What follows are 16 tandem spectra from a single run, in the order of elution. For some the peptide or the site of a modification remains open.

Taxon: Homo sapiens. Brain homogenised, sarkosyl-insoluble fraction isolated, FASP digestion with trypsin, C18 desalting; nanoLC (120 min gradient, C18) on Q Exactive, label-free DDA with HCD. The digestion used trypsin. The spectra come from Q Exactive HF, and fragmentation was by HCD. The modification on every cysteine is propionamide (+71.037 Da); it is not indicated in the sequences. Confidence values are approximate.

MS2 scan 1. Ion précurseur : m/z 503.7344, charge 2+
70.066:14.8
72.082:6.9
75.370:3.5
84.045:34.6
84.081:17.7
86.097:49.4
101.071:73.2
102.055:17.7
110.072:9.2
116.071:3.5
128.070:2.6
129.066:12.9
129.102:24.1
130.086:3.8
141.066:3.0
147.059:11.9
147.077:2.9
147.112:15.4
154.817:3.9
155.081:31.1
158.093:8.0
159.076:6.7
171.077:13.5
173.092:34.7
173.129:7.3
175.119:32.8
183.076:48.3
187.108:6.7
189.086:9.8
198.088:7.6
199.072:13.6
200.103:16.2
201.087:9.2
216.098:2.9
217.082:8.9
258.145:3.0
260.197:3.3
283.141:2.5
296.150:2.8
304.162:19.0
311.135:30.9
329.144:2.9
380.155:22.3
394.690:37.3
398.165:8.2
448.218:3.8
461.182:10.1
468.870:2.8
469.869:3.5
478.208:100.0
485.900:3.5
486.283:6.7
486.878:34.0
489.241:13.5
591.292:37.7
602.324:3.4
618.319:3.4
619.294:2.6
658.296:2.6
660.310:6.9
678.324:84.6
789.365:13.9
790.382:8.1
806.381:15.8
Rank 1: EAQSICER - 0.99
Explained peaks:
175.119 → y(1)+
304.162 → y(2)+
478.208 → y(3)+
591.292 → y(4)+
296.150 → y(4)++
678.324 → y(5)+
806.381 → y(6)+
201.087 → b(2)+
329.144 → b(3)+
158.093 → y(1)-NH3+
461.182 → y(3)-NH3+
660.310 → y(5)-H2O+
394.690 → y(6)-H2O++
183.076 → b(2)-H2O+
311.135 → b(3)-H2O+
398.165 → b(4)-H2O+
102.055 → a(1)+
173.092 → a(2)+
198.088 → int. QS-H2O
200.103 → int. AQ
216.098 → int. QS
84.045 → imm(E-H2O)
86.097 → imm(L/I)
101.071 → imm(Q)

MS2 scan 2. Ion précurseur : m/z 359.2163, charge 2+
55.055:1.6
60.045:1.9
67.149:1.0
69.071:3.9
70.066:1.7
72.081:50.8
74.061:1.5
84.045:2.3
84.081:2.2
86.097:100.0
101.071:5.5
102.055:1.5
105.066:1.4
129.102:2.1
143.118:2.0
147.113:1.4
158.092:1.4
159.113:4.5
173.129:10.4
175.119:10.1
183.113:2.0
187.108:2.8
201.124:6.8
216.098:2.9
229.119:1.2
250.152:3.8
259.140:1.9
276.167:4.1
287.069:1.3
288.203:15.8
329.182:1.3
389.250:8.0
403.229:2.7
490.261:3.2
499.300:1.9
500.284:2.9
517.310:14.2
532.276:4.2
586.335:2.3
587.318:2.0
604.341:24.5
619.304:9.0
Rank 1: LSGATIR - 0.99
Explained peaks:
175.119 → y(1)+
288.203 → y(2)+
389.250 → y(3)+
517.310 → y(5)+
604.341 → y(6)+
201.124 → b(2)+
329.182 → b(4)+
158.092 → y(1)-NH3+
499.300 → y(5)-H2O+
500.284 → y(5)-NH3+
250.152 → y(5)-H2O++
586.335 → y(6)-H2O+
587.318 → y(6)-NH3+
183.113 → b(2)-H2O+
173.129 → a(2)+
216.098 → int. SGA
60.045 → imm(S)
74.061 → imm(T)
86.097 → imm(L/I)

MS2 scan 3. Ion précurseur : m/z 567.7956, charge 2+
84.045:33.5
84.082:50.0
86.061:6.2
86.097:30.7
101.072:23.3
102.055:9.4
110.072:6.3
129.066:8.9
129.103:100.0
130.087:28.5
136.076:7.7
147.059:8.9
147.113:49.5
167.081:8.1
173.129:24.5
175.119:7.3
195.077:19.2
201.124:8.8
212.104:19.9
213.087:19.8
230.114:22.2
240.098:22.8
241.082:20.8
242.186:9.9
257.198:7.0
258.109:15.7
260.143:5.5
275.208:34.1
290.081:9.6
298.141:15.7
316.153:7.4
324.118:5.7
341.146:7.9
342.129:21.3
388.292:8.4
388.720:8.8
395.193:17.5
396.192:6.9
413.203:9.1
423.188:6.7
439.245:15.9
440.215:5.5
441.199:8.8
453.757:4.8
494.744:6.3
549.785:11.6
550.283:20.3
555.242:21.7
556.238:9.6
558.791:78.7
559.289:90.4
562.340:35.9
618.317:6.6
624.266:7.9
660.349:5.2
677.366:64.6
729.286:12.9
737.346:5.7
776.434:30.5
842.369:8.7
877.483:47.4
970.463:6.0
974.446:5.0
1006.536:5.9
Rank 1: QETVDCLKK - 0.99
Explained peaks:
147.113 → y(1)+
275.208 → y(2)+
388.292 → y(3)+
562.340 → y(4)+
677.366 → y(5)+
776.434 → y(6)+
388.720 → y(6)++
877.483 → y(7)+
439.245 → y(7)++
258.109 → b(2)+
494.744 → b(8)++
129.103 → y(1)-H2O+
130.087 → y(1)-NH3+
257.198 → y(2)-H2O+
240.098 → b(2)-H2O+
241.082 → b(2)-NH3+
341.146 → b(3)-H2O+
342.129 → b(3)-NH3+
440.215 → b(4)-H2O+
441.199 → b(4)-NH3+
555.242 → b(5)-H2O+
729.286 → b(6)-H2O+
842.369 → b(7)-H2O+
970.463 → b(8)-H2O+
101.072 → a(1)+
230.114 → a(2)+
558.791 → p-H2O++
173.129 → int. TV-CO
201.124 → int. TV
242.186 → int. LK
290.081 → int. DC
298.141 → int. TVD-H2O
316.153 → int. TVD
84.045 → imm(E-H2O)
84.082 → imm(K-NH3)
86.097 → imm(L/I)
102.055 → imm(E)
559.289 → p-H2O++ 13C

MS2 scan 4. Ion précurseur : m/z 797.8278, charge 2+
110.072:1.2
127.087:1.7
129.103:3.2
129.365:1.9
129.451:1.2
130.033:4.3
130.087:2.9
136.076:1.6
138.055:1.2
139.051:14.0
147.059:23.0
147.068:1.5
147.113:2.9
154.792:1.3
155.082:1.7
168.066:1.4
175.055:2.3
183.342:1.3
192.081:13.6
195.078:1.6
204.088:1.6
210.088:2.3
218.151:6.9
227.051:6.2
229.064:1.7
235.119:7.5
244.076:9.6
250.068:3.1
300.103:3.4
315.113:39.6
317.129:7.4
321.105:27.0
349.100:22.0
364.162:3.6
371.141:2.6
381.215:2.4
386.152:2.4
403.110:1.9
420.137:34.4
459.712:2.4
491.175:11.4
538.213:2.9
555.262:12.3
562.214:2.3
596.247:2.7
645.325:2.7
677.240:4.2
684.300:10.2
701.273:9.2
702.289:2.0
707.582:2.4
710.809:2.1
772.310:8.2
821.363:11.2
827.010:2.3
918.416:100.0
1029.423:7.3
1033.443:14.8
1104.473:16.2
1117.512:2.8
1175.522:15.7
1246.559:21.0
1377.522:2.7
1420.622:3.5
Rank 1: CCAAADPHECYAK - 0.99
Explained peaks:
147.113 → y(1)+
218.151 → y(2)+
381.215 → y(3)+
555.262 → y(4)+
684.300 → y(5)+
821.363 → y(6)+
918.416 → y(7)+
459.712 → y(7)++
1033.443 → y(8)+
1104.473 → y(9)+
1175.522 → y(10)+
1246.559 → y(11)+
710.809 → y(12)++
349.100 → b(2)+
420.137 → b(3)+
491.175 → b(4)+
562.214 → b(5)+
677.240 → b(6)+
129.103 → y(1)-H2O+
130.087 → y(1)-NH3+
702.289 → y(12)-NH3++
147.059 → a(1)+
321.105 → a(2)+
235.119 → int. PH
317.129 → int. CAA
364.162 → int. PHE
538.213 → int. PHEC
701.273 → int. PHECY
772.310 → int. PHECYA
110.072 → imm(H)
136.076 → imm(Y)

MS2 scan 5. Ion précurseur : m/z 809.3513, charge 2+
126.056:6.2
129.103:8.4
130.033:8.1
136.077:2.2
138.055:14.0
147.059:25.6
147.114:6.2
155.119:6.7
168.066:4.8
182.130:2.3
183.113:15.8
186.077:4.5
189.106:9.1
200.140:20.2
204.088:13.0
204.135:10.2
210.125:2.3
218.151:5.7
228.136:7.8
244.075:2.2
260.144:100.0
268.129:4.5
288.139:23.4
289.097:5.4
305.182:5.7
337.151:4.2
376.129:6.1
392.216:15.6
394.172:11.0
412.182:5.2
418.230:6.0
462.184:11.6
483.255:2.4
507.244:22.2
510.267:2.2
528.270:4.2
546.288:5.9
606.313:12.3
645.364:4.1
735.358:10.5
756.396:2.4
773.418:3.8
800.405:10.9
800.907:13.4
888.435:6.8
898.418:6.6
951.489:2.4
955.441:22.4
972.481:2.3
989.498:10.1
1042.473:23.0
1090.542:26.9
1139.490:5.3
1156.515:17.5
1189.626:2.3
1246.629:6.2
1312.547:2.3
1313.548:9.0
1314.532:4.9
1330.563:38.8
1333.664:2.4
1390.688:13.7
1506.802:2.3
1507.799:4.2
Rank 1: CICNSGYEVDSTGK - 0.99
Explained peaks:
147.114 → y(1)+
204.135 → y(2)+
305.182 → y(3)+
392.216 → y(4)+
507.244 → y(5)+
606.313 → y(6)+
735.358 → y(7)+
898.418 → y(8)+
955.441 → y(9)+
1042.473 → y(10)+
1156.515 → y(11)+
1330.563 → y(12)+
288.139 → b(2)+
462.184 → b(3)+
129.103 → y(1)-H2O+
1139.490 → y(11)-NH3+
1312.547 → y(12)-H2O+
1313.548 → y(12)-NH3+
147.059 → a(1)+
260.144 → a(2)+
289.097 → int. CN
376.129 → int. CNS
136.077 → imm(Y)
Probable second peptide in the scan: QVGSGVTTDQVQAEAK, charge 2, m/z 809.41; its peaks: y(2)+ 218.151, b(2)+ 228.136, y(4)+ 418.230, y(5)+ 546.288, y(7)+ 773.418, y(9)+ 989.498, y(10)+ 1090.542, y(12)+ 1246.629, y(13)+ 1333.664, y(14)+ 1390.688

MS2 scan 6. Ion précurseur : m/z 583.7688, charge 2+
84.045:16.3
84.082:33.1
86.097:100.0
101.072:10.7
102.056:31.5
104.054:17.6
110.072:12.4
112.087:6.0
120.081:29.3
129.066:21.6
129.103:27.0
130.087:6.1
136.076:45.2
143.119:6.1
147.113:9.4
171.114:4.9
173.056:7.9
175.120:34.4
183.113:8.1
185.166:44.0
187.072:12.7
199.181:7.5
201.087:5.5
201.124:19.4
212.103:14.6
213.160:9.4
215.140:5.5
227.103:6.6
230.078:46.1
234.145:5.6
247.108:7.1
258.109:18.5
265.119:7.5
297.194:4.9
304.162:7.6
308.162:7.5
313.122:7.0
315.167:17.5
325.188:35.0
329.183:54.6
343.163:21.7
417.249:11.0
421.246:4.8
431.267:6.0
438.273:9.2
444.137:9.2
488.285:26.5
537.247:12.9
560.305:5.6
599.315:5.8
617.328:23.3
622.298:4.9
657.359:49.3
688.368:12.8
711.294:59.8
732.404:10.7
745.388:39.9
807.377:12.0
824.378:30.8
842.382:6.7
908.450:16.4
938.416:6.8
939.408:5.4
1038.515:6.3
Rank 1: DGGLICTSCR - 0.99
Explained peaks:
175.120 → y(1)+
537.247 → y(4)+
711.294 → y(5)+
824.378 → y(6)+
173.056 → b(2)+
230.078 → b(3)+
343.163 → b(4)+
315.167 → a(4)+
86.097 → imm(L/I)
112.087 → imm(R-NH3)

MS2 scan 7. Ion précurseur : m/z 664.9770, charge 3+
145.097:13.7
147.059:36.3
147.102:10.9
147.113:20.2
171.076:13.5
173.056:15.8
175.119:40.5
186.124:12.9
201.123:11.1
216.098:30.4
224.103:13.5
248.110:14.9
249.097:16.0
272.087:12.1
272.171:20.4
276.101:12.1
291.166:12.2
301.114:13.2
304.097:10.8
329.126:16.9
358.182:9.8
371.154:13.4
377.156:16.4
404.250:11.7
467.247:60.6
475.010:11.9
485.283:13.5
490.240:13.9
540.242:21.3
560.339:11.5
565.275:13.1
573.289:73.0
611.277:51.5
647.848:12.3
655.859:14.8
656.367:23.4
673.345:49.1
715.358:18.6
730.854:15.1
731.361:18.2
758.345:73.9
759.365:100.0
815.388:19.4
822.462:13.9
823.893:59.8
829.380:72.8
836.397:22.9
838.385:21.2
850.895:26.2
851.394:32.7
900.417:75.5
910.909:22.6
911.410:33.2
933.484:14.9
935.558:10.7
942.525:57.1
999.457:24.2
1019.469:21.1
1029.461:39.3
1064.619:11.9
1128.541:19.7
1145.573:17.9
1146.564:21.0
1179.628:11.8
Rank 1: ATCEGDTVPDFQETRPR - 0.99
Explained peaks:
175.119 → y(1)+
272.171 → y(2)+
933.484 → y(7)+
467.247 → y(7)++
1145.573 → y(9)+
573.289 → y(9)++
673.345 → y(11)++
730.854 → y(12)++
759.365 → y(13)++
823.893 → y(14)++
910.909 → y(15)++
1128.541 → y(9)-NH3+
815.388 → y(14)-NH3++
329.126 → b(3)-H2O+
145.097 → a(2)+
731.361 → y(12)++ 13C
911.410 → y(15)++ 13C
Probable second peptide in the scan: QHQLYVGVLGSK, charge 2, m/z 664.87; its peaks: y(1)+ 147.113, y(3)+ 291.166, y(4)+ 404.250, y(6)+ 560.339, y(9)+ 935.558

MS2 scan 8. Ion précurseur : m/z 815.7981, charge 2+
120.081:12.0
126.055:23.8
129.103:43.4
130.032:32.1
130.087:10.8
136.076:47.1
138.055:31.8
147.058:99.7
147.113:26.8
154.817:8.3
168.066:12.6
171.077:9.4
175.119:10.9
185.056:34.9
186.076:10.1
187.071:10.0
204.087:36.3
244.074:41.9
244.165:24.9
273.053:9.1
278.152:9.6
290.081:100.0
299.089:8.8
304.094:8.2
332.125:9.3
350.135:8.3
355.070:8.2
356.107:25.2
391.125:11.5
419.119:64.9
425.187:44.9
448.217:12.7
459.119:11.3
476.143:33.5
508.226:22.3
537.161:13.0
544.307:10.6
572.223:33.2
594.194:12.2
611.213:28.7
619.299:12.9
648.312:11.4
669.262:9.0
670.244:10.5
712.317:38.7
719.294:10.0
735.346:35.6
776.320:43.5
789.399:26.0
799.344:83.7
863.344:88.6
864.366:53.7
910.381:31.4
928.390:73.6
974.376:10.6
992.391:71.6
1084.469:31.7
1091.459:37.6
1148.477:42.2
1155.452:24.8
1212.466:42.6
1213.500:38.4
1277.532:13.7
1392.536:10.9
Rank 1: CDEGYESGFM(+15.99)M(+15.99)MK - 0.75 or CDEGYESGFM(+15.99)MM(+15.99)K - 0.20
The fragments leave the site open.
Explained peaks, taking the likeliest candidate:
147.113 → y(1)+
278.152 → y(2)+
425.187 → y(3)+
572.223 → y(4)+
719.294 → y(5)+
776.320 → y(6)+
863.344 → y(7)+
992.391 → y(8)+
1155.452 → y(9)+
1212.466 → y(10)+
290.081 → b(2)+
419.119 → b(3)+
476.143 → b(4)+
129.103 → y(1)-H2O+
130.087 → y(1)-NH3+
508.226 → y(4)-CH4SO+
712.317 → y(6)-CH4SO+
799.344 → y(7)-CH4SO+
928.390 → y(8)-CH4SO+
974.376 → y(8)-H2O+
1091.459 → y(9)-CH4SO+
1148.477 → y(10)-CH4SO+
1392.536 → y(12)-CH4SO+
147.058 → a(1)+
391.125 → a(3)+
187.071 → int. EG
332.125 → int. EGY-H2O
350.135 → int. EGY
120.081 → imm(F)
136.076 → imm(Y)

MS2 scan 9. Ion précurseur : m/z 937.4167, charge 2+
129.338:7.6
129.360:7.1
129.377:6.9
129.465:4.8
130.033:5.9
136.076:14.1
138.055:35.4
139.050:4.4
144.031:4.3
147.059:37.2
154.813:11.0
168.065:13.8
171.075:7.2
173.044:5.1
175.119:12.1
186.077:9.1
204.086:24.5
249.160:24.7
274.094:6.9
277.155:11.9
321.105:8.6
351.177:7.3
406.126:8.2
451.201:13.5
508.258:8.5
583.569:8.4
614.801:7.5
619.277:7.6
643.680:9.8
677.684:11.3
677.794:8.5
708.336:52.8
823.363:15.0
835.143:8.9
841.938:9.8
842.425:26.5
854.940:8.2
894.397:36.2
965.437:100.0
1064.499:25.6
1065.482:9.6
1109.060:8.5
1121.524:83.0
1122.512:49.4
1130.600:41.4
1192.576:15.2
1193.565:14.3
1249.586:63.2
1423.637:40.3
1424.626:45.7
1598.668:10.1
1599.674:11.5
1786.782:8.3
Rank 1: IYCCGAGVAADAEMTTR - 0.99
Explained peaks:
175.119 → y(1)+
508.258 → y(4)+
708.336 → y(6)+
823.363 → y(7)+
894.397 → y(8)+
965.437 → y(9)+
1064.499 → y(10)+
1121.524 → y(11)+
1192.576 → y(12)+
1249.586 → y(13)+
1423.637 → y(14)+
277.155 → b(2)+
451.201 → b(3)+
1598.668 → b(15)+
249.160 → a(2)+
136.076 → imm(Y)
1599.674 → b(15)+ 13C

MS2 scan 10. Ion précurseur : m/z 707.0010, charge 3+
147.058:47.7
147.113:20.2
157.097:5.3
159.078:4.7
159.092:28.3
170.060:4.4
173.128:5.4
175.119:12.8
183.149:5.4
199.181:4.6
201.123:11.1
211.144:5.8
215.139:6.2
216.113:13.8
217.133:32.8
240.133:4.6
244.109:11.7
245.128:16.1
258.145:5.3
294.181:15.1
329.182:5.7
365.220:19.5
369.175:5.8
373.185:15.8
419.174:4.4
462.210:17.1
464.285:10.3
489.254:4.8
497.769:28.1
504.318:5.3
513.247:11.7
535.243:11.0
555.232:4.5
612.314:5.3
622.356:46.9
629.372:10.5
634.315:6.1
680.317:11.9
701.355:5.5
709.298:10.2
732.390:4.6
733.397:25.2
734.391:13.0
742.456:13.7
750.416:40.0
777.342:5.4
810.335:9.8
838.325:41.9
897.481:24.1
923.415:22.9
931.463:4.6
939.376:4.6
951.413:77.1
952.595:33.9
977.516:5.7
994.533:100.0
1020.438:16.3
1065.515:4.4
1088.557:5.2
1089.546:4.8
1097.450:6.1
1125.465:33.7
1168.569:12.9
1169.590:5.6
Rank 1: GWGPHCEICPFQGTVAFK - 0.99
Explained peaks:
147.113 → y(1)+
294.181 → y(2)+
365.220 → y(3)+
464.285 → y(4)+
622.356 → y(6)+
750.416 → y(7)+
897.481 → y(8)+
994.533 → y(9)+
497.769 → y(9)++
1168.569 → y(10)+
244.109 → b(2)+
535.243 → b(5)+
709.298 → b(6)+
838.325 → b(7)+
951.413 → b(8)+
1125.465 → b(9)+
732.390 → y(7)-H2O+
733.397 → y(7)-NH3+
977.516 → y(9)-NH3+
489.254 → y(9)-NH3++
216.113 → a(2)+
810.335 → a(7)+
923.415 → a(8)+
173.128 → int. TV-CO
201.123 → int. TV
217.133 → int. PF-CO
240.133 → int. GTV-H2O
245.128 → int. PF
258.145 → int. GTV
329.182 → int. GTVA
373.185 → int. PFQ
419.174 → int. CPF
159.092 → imm(W)

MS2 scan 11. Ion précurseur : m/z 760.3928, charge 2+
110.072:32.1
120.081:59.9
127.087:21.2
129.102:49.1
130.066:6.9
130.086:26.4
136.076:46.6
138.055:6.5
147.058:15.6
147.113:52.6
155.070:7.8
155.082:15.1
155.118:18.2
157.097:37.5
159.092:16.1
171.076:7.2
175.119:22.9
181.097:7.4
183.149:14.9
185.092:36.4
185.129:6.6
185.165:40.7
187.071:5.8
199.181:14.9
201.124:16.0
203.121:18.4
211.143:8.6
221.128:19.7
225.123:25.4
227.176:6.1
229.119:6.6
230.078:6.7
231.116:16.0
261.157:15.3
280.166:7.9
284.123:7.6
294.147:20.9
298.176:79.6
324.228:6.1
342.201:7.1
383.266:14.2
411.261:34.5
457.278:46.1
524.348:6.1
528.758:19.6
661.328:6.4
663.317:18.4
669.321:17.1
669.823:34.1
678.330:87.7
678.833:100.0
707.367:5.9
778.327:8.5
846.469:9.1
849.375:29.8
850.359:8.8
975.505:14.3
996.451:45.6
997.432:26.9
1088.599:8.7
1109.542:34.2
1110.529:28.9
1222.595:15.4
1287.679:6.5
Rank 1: SPLIIFADCDLNK - 0.99
Explained peaks:
147.113 → y(1)+
261.157 → y(2)+
663.317 → y(5)+
778.327 → y(6)+
849.375 → y(7)+
996.451 → y(8)+
1109.542 → y(9)+
1222.595 → y(10)+
185.092 → b(2)+
298.176 → b(3)+
411.261 → b(4)+
524.348 → b(5)+
129.102 → y(1)-H2O+
130.086 → y(1)-NH3+
280.166 → b(3)-H2O+
157.097 → a(2)+
383.266 → a(4)+
324.228 → int. PLI
120.081 → imm(F)

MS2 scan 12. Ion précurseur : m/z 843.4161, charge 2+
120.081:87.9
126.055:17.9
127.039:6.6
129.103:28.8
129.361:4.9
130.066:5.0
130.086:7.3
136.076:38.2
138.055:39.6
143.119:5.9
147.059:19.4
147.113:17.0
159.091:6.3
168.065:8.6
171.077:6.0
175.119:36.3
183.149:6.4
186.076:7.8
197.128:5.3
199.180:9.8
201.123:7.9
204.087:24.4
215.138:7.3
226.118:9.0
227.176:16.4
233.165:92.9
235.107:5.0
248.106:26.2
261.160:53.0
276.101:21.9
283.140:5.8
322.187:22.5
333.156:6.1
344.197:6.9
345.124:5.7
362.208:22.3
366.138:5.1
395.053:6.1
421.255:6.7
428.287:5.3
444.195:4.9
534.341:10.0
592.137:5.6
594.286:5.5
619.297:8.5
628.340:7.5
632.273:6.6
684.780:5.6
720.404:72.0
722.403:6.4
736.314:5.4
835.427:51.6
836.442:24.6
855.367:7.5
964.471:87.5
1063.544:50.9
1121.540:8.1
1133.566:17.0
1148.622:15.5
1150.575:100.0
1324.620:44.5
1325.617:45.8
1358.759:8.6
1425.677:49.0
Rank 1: FLTCSVEDGELVFR - 0.99
Explained peaks:
175.119 → y(1)+
322.187 → y(2)+
421.255 → y(3)+
534.341 → y(4)+
720.404 → y(6)+
835.427 → y(7)+
964.471 → y(8)+
1063.544 → y(9)+
1150.575 → y(10)+
1324.620 → y(11)+
1425.677 → y(12)+
261.160 → b(2)+
362.208 → b(3)+
344.197 → b(3)-H2O+
233.165 → a(2)+
197.128 → int. LT-H2O
215.138 → int. LT
248.106 → int. TC-CO
276.101 → int. TC
120.081 → imm(F)
1325.617 → y(11)+ 13C

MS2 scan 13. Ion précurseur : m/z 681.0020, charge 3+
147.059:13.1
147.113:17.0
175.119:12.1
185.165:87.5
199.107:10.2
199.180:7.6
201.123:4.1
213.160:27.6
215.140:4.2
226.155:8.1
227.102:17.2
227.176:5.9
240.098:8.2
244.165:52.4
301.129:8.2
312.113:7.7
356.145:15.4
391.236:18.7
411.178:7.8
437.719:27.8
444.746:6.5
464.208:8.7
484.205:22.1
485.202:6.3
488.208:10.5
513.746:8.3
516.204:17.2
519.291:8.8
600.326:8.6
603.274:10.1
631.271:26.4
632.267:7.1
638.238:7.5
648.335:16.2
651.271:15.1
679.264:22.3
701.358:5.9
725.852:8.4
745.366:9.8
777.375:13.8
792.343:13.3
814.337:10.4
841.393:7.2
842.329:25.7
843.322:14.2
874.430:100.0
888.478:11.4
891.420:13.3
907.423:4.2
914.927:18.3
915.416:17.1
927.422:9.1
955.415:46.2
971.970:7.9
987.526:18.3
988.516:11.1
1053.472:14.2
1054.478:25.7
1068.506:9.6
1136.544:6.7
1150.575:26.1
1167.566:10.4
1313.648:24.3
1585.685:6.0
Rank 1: VLGFCHYYLPEEQFPK - 0.99
Explained peaks:
147.113 → y(1)+
244.165 → y(2)+
391.236 → y(3)+
519.291 → y(4)+
648.335 → y(5)+
777.375 → y(6)+
874.430 → y(7)+
437.719 → y(7)++
987.526 → y(8)+
1150.575 → y(9)+
1313.648 → y(10)+
725.852 → y(11)++
914.927 → y(14)++
213.160 → b(2)+
891.420 → b(7)+
1054.478 → b(8)+
1167.566 → b(9)+
226.155 → y(2)-H2O+
185.165 → a(2)+
199.107 → int. PE-CO
227.102 → int. PE
301.129 → int. HY
312.113 → int. CH
356.145 → int. PEE
484.205 → int. PEEQ
516.204 → int. GFCH
631.271 → int. PEEQF
638.238 → int. CHYY

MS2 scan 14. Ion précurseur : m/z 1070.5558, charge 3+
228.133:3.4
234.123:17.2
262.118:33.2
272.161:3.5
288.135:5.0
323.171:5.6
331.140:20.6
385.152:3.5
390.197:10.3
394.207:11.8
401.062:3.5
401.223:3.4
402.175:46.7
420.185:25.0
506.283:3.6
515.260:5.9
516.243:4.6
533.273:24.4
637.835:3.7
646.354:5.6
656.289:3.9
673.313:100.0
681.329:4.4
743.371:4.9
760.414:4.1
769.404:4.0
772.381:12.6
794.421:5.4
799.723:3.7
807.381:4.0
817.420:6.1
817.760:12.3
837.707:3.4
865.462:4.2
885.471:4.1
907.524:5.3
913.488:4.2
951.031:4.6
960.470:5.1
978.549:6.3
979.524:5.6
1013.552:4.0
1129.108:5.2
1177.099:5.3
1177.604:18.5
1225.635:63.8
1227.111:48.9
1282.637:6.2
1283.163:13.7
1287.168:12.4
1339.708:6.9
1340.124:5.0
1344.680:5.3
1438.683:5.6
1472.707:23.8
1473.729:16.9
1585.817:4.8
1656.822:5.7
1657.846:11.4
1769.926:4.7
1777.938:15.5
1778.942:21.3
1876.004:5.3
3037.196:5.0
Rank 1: NFSAIINPPQACILAIGASEDKLVPADNEK - 0.99
Explained peaks:
390.197 → y(3)+
673.313 → y(6)+
772.381 → y(7)+
885.471 → y(8)+
1013.552 → y(9)+
1344.680 → y(12)+
1472.707 → y(14)+
1585.817 → y(15)+
1656.822 → y(16)+
1769.926 → y(17)+
1177.099 → y(22)++
1225.635 → y(23)++
1282.637 → y(24)++
262.118 → b(2)+
420.185 → b(4)+
533.273 → b(5)+
646.354 → b(6)+
656.289 → y(6)-NH3+
331.140 → b(3)-H2O+
402.175 → b(4)-H2O+
515.260 → b(5)-H2O+
516.243 → b(5)-NH3+
743.371 → b(7)-NH3+
1777.938 → b(17)-NH3+
234.123 → a(2)+
228.133 → int. IN
272.161 → int. SAI
288.135 → int. CI
323.171 → int. PPQ
394.207 → int. PPQA
401.223 → int. CIL
1778.942 → b(17)-NH3+ 13C

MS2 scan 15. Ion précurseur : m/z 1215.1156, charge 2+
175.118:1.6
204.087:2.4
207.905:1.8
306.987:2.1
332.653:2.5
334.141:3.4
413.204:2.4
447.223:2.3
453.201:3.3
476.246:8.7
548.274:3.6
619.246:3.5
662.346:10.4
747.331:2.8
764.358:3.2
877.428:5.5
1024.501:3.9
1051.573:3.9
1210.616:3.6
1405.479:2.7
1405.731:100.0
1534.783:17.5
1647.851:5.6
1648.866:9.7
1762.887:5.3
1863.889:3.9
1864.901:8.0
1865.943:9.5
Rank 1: TSYTLTDLEPGAEYIISVTAER - 0.90
Explained peaks:
175.118 → y(1)+
476.246 → y(4)+
662.346 → y(6)+
1051.573 → y(9)+
1405.731 → y(13)+
1534.783 → y(14)+
1647.851 → y(15)+
1762.887 → y(16)+
453.201 → b(4)+
1024.501 → b(9)+
334.141 → b(3)-H2O+
548.274 → b(5)-H2O+
764.358 → b(7)-H2O+
877.428 → b(8)-H2O+
1648.866 → y(15)+ 13C

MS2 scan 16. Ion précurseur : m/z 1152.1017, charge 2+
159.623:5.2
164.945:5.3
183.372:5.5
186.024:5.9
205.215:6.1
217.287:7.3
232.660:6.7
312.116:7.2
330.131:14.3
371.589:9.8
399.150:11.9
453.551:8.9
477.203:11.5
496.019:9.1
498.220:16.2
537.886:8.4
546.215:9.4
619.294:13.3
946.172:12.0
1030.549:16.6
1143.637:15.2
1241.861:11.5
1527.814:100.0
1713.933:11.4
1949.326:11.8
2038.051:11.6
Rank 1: DDVFLSVPCILGQNGISDLVK - 0.90
Explained peaks:
1030.549 → y(10)+
1143.637 → y(11)+
1527.814 → y(14)+
1713.933 → y(16)+
330.131 → b(3)+
477.203 → b(4)+
312.116 → b(3)-H2O+